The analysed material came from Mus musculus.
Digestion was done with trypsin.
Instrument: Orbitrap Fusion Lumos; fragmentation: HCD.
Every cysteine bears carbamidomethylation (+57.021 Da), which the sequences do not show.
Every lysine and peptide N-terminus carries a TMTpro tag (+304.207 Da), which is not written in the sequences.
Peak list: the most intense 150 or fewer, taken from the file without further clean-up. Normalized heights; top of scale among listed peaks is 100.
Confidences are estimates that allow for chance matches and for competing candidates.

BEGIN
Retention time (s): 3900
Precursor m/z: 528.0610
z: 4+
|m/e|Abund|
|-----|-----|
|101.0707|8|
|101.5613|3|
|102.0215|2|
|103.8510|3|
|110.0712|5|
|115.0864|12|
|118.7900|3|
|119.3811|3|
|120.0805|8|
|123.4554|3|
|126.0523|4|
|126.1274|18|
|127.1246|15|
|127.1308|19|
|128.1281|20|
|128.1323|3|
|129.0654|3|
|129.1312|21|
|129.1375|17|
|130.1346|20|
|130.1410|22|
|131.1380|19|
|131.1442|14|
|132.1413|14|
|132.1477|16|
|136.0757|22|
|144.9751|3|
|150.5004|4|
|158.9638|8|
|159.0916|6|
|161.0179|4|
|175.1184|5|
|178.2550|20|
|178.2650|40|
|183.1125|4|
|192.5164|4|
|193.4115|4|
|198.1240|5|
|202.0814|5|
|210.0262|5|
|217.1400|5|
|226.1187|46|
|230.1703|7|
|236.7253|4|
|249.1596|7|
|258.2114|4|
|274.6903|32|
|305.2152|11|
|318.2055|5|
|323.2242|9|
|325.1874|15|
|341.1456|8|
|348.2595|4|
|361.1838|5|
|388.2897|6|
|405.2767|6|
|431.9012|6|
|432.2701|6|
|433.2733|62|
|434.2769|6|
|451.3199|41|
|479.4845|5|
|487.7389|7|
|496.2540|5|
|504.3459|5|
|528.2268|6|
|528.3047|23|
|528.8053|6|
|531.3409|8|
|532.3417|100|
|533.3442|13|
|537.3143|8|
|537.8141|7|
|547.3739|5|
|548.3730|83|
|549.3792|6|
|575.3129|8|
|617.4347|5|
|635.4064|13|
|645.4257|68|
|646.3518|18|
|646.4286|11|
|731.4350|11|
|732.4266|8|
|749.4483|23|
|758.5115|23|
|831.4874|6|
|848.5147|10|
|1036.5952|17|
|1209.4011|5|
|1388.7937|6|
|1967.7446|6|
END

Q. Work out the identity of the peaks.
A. [(101.0707, "Q immonium"), (126.1274, "reporter ion"), (127.1246, "reporter ion"), (127.1308, "reporter ion"), (128.1281, "reporter ion"), (128.1323, "reporter ion"), (129.1312, "reporter ion"), (129.1375, "reporter ion"), (130.1346, "reporter ion"), (130.1410, "reporter ion"), (131.1380, "reporter ion"), (131.1442, "reporter ion"), (132.1413, "reporter ion"), (132.1477, "reporter ion"), (136.0757, "Y immonium"), (198.1240, "int. PQ-CO"), (202.0814, "int. NS"), (226.1187, "int. PQ"), (274.6903, "y2 2+"), (305.2152, "whole tag"), (318.2055, "y3 2+"), (325.1874, "int. PQV"), (341.1456, "int. DPQ"), (405.2767, "a1"), (433.2733, "b1"), (434.2769, "b1 isotope"), (451.3199, "y1"), (504.3459, "a2"), (531.3409, "y2-NH3"), (532.3417, "b2"), (533.3442, "b2 isotope"), (537.3143, "y7 2+"), (537.8141, "y7 2+ isotope"), (548.3730, "y2"), (549.3792, "y2 isotope"), (617.4347, "a3"), (635.4064, "y3"), (645.4257, "b3"), (646.4286, "b3 isotope"), (731.4350, "y4-H2O"), (732.4266, "y4-NH3"), (749.4483, "y4"), (758.5115, "b4"), (831.4874, "y5-NH3"), (848.5147, "y5"), (1036.5952, "b6")]

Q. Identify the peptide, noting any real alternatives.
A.
- QVLLYDPQVNSPK - high, 99%

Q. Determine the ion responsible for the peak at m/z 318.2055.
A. The identity of the m/z 318.2055 peak is y3 2+: the last 3 residues (SPK), charge 2+.

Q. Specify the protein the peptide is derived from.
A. Cullin-5 (Cul5, Q9D5V5), residues 646 to 658.

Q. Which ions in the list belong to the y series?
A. y1, y2, y3, y4, y5 and y7.